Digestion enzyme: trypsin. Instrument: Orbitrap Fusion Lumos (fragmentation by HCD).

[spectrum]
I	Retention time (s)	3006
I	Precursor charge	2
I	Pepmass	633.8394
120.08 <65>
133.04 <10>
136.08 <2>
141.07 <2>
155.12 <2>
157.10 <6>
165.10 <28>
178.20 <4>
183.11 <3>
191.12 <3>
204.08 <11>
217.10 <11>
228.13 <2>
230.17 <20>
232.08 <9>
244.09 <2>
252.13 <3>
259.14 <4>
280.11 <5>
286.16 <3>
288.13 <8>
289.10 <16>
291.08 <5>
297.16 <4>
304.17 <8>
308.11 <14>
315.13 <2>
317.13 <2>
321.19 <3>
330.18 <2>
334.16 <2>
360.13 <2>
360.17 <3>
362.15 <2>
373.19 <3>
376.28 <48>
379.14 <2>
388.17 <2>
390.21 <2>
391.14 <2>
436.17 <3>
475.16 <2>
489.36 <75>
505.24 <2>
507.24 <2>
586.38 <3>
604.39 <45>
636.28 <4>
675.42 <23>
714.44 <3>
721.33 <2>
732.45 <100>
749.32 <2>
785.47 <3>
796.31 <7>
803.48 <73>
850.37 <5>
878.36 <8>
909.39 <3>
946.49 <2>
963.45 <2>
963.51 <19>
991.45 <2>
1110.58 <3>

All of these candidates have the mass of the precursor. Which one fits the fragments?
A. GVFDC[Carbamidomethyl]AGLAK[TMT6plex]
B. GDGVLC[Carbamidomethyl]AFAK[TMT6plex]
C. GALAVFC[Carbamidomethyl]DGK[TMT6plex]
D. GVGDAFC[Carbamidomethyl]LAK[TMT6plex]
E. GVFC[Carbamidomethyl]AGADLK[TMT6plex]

E. Matched b and y ions per candidate: 5 for A, 1 for B, 1 for C, 3 for D and 10 for E.

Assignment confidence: firm
Assignments: 732.45 -> y5; 489.36 -> y2; 803.48 -> y6; 120.08 -> immonium F; 376.28 -> y1; 604.39 -> y3; 675.42 -> y4; 230.17 -> intact tag; 963.51 -> y7; 289.10 -> int C[Carbamidomethyl]AG; 308.11 -> int FC[Carbamidomethyl]; 204.08 -> int C[Carbamidomethyl]A-CO; 133.04 -> immonium C(cam); 232.08 -> int C[Carbamidomethyl]A; 304.17 -> b3; 157.10 -> b2; 280.11 -> int FC[Carbamidomethyl]-CO; 1110.58 -> y8; 785.47 -> y6-H2O; 714.44 -> y5-H2O; 436.17 -> int FC[Carbamidomethyl]AG; 286.16 -> b3-H2O; 586.38 -> y3-H2O; 379.14 -> int FC[Carbamidomethyl]A; 360.13 -> int C[Carbamidomethyl]AGA; 244.09 -> int GAD; 315.13 -> int AGAD; 946.49 -> y7-NH3